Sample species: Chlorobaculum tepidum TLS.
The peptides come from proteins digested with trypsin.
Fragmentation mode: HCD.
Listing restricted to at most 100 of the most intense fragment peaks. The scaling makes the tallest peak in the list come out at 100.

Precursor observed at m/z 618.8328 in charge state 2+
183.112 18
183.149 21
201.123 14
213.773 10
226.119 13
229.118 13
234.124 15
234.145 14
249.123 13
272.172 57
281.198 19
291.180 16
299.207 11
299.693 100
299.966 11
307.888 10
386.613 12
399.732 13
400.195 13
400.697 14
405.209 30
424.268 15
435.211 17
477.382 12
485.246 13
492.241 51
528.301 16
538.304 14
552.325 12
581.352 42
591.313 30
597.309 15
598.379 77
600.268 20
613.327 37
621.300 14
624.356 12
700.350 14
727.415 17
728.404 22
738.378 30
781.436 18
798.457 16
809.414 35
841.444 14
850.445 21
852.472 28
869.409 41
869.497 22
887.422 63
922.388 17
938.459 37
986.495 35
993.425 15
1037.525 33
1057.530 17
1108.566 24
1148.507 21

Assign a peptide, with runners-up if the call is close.
KAVEAFVSGNSK
How sure: very high, 99%

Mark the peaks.
234.145 y2, 405.209 y4, 492.241 y5, 591.313 y6, 738.378 y7, 809.414 y8, 938.459 y9, 1037.525 y10, 1108.566 y11, 299.207 b3, 183.112 b2-NH3, 281.198 b3-H2O, 727.415 b7-H2O, 728.404 b7-NH3, 986.495 b10-NH3
Probably co-isolated: AGDRAEVTSVAAEPAVRR (3+, m/z 619.00): 400.195 b4, 598.379 y5, 798.457 y7, 869.497 y8, 887.422 b9, 1057.530 b11